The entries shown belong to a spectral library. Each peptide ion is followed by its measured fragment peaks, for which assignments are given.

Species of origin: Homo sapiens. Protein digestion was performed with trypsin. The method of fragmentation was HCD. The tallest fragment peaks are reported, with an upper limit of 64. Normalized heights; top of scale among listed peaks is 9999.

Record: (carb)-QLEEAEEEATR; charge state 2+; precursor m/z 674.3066
(101.072;2132) <imm Q>
(102.056;1487) <imm E>
(104.053;435)
(110.072;3222)
(114.111;580)
(120.082;1969)
(127.051;351)
(129.066;1073)
(129.103;2575)
(130.086;482)
(131.119;571)
(136.076;1754)
(144.077;3698) <a1>
(147.113;508)
(155.045;416)
(157.134;416)
(172.072;9999) <b1>
(173.092;444) <internal AT>
(175.119;3083) <y1>
(185.165;363)
(197.129;366)
(201.087;350) <internal EA>
(201.184;415)
(213.088;414)
(214.155;577)
(215.139;564) <internal LE-28>
(221.575;2734)
(223.108;2242)
(240.135;4587)
(241.082;590) <internal EE-18>
(243.134;956) <internal LE>
(259.093;1449) <internal EE>
(260.088;410)
(268.130;1121) <b2-17>
(273.135;537)
(276.167;940) <y2>
(285.156;2856) <b2>
(288.204;508)
(301.132;426)
(347.204;1877) <y3>
(369.178;420)
(371.191;382)
(372.178;413) <internal LEE>
(397.174;1219) <b3-17>
(402.236;1903)
(414.201;450) <b3>
(476.249;1623) <y4>
(493.706;488)
(566.338;373)
(605.294;1750) <y5>
(643.801;377)
(676.392;1949)
(677.386;891)
(734.331;2900) <y6>
(792.411;489)
(805.369;5087) <y7>
(872.970;584)
(916.401;1409) <y8-18>
(934.414;5703) <y8>
(957.487;524)
(1045.445;1121) <y9-18>
(1063.453;4885) <y9>
(1176.534;3540) <y10>
(1177.555;1975)
Posterior probability: 99%